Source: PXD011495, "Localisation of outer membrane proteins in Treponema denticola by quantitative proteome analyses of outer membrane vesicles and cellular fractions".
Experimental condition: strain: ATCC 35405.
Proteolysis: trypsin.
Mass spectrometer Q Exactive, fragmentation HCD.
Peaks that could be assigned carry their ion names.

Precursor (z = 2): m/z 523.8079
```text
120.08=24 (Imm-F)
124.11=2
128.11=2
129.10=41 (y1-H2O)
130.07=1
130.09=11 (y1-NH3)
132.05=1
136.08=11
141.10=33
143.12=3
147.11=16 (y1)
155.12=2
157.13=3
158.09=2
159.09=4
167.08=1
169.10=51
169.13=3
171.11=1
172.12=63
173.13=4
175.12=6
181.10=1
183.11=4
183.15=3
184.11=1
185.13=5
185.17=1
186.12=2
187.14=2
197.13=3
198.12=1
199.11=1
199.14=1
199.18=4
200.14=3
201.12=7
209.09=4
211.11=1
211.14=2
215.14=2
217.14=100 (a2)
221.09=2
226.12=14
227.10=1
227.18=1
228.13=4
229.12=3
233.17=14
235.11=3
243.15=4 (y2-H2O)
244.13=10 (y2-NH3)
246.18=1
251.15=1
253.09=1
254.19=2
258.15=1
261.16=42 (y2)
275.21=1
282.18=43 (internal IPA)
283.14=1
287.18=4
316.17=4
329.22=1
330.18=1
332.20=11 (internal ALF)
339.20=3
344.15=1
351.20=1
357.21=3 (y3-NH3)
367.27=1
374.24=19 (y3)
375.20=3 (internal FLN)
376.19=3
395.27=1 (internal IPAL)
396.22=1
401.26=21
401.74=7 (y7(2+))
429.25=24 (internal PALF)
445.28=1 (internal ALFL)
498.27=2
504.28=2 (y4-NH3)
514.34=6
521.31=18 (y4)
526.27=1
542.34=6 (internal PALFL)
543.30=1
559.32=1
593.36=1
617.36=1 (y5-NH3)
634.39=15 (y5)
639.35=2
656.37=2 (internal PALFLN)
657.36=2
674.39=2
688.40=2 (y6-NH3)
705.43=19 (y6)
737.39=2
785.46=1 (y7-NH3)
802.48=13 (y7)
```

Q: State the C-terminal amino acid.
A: K, that is, lysine.

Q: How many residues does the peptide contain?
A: The peptide is 9 residues long.

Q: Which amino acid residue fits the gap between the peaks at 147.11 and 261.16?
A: The peaks are 114.05 apart, matching asparagine (N) with residue mass 114.04.

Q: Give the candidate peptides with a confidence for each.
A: MIPALFLNK (0.99)